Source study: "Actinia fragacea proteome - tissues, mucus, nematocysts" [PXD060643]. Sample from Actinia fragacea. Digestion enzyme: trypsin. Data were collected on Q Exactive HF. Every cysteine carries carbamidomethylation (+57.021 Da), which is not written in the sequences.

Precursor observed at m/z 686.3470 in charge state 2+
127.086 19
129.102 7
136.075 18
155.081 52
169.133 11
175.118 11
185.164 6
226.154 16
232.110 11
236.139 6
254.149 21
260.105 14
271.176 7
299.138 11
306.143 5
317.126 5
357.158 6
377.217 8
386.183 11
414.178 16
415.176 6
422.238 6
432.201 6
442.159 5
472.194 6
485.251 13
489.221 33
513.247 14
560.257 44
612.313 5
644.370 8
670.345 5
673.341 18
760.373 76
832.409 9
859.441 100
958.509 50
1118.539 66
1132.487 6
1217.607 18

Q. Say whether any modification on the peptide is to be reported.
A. None.

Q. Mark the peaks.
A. 127.086 [a2]; 155.081 [b2]; 175.118 [y1]; 226.154 [a3]; 232.110 [int(VC-CO)]; 236.139 [b3-H2O]; 254.149 [b3]; 260.105 [int(VC)]; 357.158 [int(PVC)]; 386.183 [a4]; 414.178 [b4]; 415.176 [y3-NH3]; 432.201 [y3]; 472.194 [y4-NH3]; 485.251 [a5]; 489.221 [y4]; 513.247 [b5]; 560.257 [y5]; 612.313 [b6]; 673.341 [y6]; 760.373 [y7]; 859.441 [y8]; 958.509 [y9]; 1118.539 [y10]; 1217.607 [y11]

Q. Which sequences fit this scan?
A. GPVCVVSIAGPCR (confidence 0.99)

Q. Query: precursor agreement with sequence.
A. Taking 686.3472 as the calculated m/z, the error equals -0.3 ppm.

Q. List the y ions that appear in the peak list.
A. y1, y3, y4, y5, y6, y7, y8, y9, y10 and y11.

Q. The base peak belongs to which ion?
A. The ion y8 accounts for m/z 859.441: the last 8 residues (VSIAGPCR), charge 1+.